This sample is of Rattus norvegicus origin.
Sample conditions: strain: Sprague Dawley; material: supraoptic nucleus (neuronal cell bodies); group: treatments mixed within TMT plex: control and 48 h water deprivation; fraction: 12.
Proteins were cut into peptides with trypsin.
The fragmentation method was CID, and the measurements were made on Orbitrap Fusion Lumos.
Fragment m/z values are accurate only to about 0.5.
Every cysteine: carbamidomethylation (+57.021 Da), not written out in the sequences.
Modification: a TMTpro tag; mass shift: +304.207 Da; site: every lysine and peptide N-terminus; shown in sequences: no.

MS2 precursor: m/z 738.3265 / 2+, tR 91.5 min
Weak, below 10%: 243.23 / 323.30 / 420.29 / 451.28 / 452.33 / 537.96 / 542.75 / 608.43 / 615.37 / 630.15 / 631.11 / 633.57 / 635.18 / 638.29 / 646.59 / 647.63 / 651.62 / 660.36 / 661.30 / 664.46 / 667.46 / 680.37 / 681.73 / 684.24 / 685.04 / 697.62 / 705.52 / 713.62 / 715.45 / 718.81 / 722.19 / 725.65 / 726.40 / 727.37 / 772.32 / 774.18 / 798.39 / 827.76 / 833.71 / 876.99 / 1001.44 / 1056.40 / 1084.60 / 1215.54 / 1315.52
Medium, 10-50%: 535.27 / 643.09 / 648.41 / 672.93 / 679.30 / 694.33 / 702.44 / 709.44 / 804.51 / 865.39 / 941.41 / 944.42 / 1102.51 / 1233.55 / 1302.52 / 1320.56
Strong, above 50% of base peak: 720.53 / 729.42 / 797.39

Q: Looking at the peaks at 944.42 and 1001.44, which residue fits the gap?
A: The residue mass of glycine (G) is 57.02, which matches the gap of 57.02.

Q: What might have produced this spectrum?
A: DDFDFGTMSH, probability 99%

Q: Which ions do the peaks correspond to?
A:
  243.23 y(2)
  679.30 y(6)
  941.41 y(8)
  1056.40 y(9)
  420.29 b(1)
  535.27 b(2)
  797.39 b(4)
  944.42 b(5)
  1001.44 b(6)
  1102.51 b(7)
  1233.55 b(8)
  1320.56 b(9)
  661.30 y(6)-H2O
  664.46 b(3)-H2O
  1084.60 b(7)-H2O
  1215.54 b(8)-H2O
  1302.52 b(9)-H2O
  729.42 precursor-H2O^2
  680.37 y(6) isotope
  798.39 b(4) isotope

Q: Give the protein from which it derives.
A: proton-translocating NAD(P)(+) transhydrogenase (Nnt, A0A8I6A0P0), residues 467 to 476.